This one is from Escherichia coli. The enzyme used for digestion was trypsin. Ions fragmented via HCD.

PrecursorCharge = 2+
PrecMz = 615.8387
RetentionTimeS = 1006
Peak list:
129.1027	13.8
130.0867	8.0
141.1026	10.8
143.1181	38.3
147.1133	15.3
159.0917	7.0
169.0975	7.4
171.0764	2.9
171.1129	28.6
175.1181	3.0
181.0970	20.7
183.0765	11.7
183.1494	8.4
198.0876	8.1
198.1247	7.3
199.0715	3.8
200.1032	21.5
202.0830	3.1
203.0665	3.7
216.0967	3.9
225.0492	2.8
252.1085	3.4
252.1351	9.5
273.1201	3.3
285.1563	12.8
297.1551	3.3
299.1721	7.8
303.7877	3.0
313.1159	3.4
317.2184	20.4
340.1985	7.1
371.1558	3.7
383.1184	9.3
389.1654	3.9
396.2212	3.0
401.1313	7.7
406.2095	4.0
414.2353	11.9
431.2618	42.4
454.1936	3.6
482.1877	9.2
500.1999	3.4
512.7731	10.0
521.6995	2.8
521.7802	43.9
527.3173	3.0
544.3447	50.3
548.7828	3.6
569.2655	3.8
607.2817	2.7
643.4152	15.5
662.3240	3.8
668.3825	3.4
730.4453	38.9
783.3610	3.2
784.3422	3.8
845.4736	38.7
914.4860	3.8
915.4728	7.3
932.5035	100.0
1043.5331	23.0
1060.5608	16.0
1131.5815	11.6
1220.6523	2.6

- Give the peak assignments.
  147.1133 y1 | 317.2184 y3 | 431.2618 y4 | 544.3447 y5 | 643.4152 y6 | 730.4453 y7 | 845.4736 y8 | 932.5035 y9 | 1060.5608 y10 | 171.1129 b2 | 299.1721 b3 | 129.1027 y1-H2O | 130.0867 y1-NH3 | 414.2353 y4-NH3 | 527.3173 y5-NH3 | 914.4860 y9-H2O | 915.4728 y9-NH3 | 1043.5331 y10-NH3 | 521.7802 y10-H2O 2+ | 143.1181 a2 | 198.0876 int. QS-H2O | 200.1032 int. AQ | 203.0665 int. SD | 216.0967 int. QS | 285.1563 int. ING | 389.1654 int. SDSV

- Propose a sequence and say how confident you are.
  VAQSDSVINGLK
Conf.: 99%

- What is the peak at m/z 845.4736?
  The ion observed at m/z 845.4736 is y8. It represents the last 8 residues (DSVINGLK), charge 1+.

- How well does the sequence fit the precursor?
  The m/z should be 615.8381 in theory, so the error is +1.0 ppm.

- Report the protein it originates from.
  Uncharacterized protein YgiM (ygiM, P0ADU0), residues 127 to 138.